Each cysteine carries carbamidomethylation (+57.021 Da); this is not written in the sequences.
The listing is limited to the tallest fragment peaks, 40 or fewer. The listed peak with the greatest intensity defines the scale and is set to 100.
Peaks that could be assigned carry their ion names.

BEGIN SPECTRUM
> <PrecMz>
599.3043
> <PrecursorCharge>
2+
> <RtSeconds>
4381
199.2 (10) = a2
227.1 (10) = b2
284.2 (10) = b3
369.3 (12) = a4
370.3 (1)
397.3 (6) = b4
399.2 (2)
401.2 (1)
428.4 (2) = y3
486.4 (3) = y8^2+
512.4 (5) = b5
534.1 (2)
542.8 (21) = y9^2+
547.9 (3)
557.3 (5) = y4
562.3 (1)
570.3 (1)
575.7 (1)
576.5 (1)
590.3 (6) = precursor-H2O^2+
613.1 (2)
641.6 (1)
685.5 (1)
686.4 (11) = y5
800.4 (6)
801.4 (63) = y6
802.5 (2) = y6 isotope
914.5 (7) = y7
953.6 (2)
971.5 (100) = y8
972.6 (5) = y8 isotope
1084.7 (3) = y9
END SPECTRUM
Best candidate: ILGIDEENER(+10)
Estimated confidence: almost certain
Alternatives: none
PTMs: a heavy SILAC label on R10
Formula: C43[13C]6H82N10[15N]4O20
Calculated monoisotopic mass: 1196.5913 Da
Error: +2.3 ppm
Bonds covered: 7 of 9
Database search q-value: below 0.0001
Protein match: Small ribosomal subunit protein bS1 (rpsA, Q99U14)
Location: 333-342

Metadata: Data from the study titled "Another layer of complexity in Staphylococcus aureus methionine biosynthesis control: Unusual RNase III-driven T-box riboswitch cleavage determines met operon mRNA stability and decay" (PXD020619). The sample comes from Staphylococcus aureus subsp. aureus str. Newman. Enzyme used for proteolysis: trypsin. Fragmentation by CID. Fragments were measured at unit resolution, so match them within 0.5 m/z.